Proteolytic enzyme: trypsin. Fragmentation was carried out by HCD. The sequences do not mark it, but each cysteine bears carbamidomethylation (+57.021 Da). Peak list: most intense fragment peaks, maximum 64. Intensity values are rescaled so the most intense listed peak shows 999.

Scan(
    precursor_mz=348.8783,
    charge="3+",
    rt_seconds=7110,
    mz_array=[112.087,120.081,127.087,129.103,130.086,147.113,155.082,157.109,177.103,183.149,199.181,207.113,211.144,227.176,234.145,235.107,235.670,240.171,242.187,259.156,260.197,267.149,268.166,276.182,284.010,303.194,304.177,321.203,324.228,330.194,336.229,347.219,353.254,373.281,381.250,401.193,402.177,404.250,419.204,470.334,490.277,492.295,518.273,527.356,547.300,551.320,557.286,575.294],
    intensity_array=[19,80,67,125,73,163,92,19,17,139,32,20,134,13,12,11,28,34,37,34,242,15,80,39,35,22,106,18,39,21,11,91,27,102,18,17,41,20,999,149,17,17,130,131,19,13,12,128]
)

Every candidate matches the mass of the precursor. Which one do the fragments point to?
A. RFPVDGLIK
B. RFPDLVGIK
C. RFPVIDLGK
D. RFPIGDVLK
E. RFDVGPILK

E fits best. The b and y ion matches total 4 for A, 3 for B, 2 for C, 3 for D and 10 for E.

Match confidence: almost certain, 99%
Peak identities:
imm R-NH3	112.087
imm F	120.081
internal GP-CO	127.087
y1-H2O	129.103
y1-NH3	130.086
y1	147.113
internal GP	155.082
internal PI-CO	183.149
internal IL-CO	199.181
internal PI	211.144
internal IL	227.176
y4++	235.670
y2-H2O	242.187
y2	260.197
internal GPI	268.166
a2	276.182
b2	304.177
internal PIL	324.228
y3	373.281
internal GPIL	381.250
b3-H2O	401.193
b3-NH3	402.177
b3	419.204
y4	470.334
a4	490.277
b4	518.273
y5	527.356
a5	547.300
b5-H2O	557.286
b5	575.294